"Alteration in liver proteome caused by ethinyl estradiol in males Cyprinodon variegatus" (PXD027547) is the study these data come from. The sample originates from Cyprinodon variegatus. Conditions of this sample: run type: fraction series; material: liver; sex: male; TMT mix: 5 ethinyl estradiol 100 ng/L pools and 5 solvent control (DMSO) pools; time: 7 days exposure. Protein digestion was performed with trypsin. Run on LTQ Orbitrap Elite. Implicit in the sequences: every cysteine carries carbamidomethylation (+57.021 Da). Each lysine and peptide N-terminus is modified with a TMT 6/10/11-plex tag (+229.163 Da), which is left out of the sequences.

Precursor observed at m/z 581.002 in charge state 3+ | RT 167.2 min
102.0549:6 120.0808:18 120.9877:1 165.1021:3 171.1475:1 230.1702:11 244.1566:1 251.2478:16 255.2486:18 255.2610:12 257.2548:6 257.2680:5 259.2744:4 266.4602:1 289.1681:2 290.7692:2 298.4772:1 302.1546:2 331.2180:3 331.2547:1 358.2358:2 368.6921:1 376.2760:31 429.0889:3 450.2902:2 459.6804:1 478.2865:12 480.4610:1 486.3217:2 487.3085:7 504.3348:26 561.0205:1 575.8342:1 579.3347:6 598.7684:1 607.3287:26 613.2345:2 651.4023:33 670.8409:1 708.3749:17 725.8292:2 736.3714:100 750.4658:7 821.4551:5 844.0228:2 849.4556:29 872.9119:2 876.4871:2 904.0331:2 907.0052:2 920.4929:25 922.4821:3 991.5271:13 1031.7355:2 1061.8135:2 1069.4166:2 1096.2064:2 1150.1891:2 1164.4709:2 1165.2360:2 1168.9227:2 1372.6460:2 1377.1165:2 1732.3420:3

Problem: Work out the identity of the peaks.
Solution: y1 = 376.2760; y2 = 504.3348; y3 = 651.4023; y4 = 750.4658; b1 = 331.2180; b2 = 478.2865; b3 = 607.3287; b4 = 736.3714; b5 = 849.4556; b6 = 920.4929; b7 = 991.5271; y2-H2O = 486.3217; y2-NH3 = 487.3085; y2-NH3++ = 244.1566; a2 = 450.2902; a3 = 579.3347; a4 = 708.3749; a5 = 821.4551; Imm-E = 102.0549; Imm-F = 120.0808; whole tag = 230.1702

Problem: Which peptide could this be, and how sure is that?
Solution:
- TFEEIAAVFQK (prob. 99%)

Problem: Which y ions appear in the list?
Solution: y1, y2, y3 and y4.

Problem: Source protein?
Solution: Solute carrier family 2 member 2 (A0A3Q2D7L1), residues 485 to 495; it is shared, with other genes numbering 1.

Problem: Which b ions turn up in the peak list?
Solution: b1, b2, b3, b4, b5, b6 and b7.